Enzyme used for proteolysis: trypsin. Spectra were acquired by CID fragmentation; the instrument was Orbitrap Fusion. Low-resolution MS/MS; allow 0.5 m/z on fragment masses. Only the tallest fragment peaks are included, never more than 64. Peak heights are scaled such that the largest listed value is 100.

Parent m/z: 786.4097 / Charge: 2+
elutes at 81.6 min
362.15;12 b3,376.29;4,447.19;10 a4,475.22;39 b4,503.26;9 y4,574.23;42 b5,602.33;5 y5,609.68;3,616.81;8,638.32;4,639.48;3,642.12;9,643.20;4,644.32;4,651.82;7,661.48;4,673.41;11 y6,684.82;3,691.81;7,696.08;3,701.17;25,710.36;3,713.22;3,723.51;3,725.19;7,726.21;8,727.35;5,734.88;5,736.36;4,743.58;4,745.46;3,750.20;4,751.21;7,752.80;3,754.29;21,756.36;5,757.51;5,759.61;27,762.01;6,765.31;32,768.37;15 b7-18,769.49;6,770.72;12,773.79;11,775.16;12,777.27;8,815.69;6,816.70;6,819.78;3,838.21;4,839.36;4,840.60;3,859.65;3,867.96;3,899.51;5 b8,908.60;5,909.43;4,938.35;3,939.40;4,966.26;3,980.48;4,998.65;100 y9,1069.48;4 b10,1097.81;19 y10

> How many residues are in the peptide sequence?
Peptide length = 14 residues.

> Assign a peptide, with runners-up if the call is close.
[+42.0106]-M[+15.9949]DGIVPDIAVGTK[+42.0106]R
Probability: 99%

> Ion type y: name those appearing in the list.
y4, y5, y6, y9 and y10.